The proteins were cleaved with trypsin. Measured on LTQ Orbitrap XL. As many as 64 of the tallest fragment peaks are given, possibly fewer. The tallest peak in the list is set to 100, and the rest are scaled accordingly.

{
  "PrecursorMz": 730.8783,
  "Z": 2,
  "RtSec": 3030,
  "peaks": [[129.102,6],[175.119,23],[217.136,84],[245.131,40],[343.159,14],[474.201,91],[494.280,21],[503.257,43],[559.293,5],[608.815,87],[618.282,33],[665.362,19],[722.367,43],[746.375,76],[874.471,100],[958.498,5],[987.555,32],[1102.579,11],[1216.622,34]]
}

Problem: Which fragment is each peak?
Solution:
mz,ion
175.12,y(1)
217.14,a(2)
245.13,b(2)
343.16,int IND
474.20,b(4)
494.28,y(8)(2+)
503.26,y(4)
608.82,y(10)(2+)
618.28,y(5)
665.36,y(11)(2+)
722.37,precursor-NH3(2+)
746.38,y(6)
874.47,y(7)
958.50,b(8)
987.56,y(8)
1102.58,y(9)
1216.62,y(10)

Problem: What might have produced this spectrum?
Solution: MINDIKKDAQER
Match confidence: 99%
Alternative assignments: none

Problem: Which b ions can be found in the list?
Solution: b2, b4 and b8.

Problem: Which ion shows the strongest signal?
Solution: At m/z 874.471: y(7), corresponding to the last 7 residues (KKDAQER), charge 1+.

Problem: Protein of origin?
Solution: Ribosome-recycling factor (frr, Q88MH7), residues 1 to 12.

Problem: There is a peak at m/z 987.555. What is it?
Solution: m/z 987.555 = y(8); the last 8 residues (IKKDAQER), charge 1+.